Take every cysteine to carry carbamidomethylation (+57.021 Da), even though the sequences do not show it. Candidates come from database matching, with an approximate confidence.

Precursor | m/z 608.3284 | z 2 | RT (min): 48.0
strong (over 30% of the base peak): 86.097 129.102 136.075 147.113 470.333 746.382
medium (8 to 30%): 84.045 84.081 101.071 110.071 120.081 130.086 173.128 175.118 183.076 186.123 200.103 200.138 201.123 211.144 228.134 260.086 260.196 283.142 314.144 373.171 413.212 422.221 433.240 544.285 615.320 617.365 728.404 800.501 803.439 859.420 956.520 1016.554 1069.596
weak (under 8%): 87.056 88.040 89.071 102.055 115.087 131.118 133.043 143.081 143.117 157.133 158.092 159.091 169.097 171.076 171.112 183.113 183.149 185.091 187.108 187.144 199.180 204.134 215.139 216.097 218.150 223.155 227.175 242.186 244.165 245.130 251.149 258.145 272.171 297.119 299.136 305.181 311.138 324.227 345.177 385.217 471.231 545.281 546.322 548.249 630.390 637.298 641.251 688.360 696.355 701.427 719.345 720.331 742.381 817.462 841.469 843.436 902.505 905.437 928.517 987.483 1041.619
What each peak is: y1 = 147.113; y4 = 433.240; y5 = 546.322; y6 = 617.365; y7 = 803.439; y8 = 902.505; y9 = 1016.554; b2 = 200.103; b3 = 314.144; b4 = 413.212; y1-H2O = 129.102; y1-NH3 = 130.086; y2-NH3 = 258.145; b2-NH3 = 183.076; b3-NH3 = 297.119; a4 = 385.217; int. NVWA = 471.231; immonium Q-NH3 = 84.045; immonium K-NH3 = 84.081; immonium L/I = 86.097; immonium N = 87.056; immonium Q = 101.071; immonium W = 159.091
Ranking:
1) AQNVWALSAQK (prob. 99%)
PTMs: none
Formula: C54H86N16O16
Calculated mass: 1214.6408 Da
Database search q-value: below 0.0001
Protein match: DnaJ homolog subfamily C member 10 (A0A7M7G7L2)
Observed mass: 1214.642 Da

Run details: The material is from Nasonia vitripennis. Digestion: trypsin. What were the spectra measured on? Q Exactive HF.